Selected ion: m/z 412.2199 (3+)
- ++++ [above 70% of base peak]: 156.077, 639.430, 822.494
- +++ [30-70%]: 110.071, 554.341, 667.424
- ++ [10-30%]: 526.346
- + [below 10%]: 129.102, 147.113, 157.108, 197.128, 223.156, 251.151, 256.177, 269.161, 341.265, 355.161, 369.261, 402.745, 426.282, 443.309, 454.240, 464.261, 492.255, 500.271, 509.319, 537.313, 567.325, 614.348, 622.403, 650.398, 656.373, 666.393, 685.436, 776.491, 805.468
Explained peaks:
147.11 → y1 +K
614.35 → y5
492.26 → b5
129.10 → y1-18
500.27 → y4-17
464.26 → a5
110.07 → imm(H)
Match: TPHGVEPQEIK (probable, 90%)
Modifications: none
Molecular formula: C54H87N15O18
Error: +2.0 ppm
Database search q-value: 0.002
Precursor neutral mass: 1233.638 Da
Order not shown by the fragments: T1-V5, P7-I10

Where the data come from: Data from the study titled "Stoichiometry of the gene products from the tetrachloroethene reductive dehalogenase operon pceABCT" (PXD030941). The enzyme used for digestion was trypsin. Spectra were acquired on Orbitrap Exploris 480.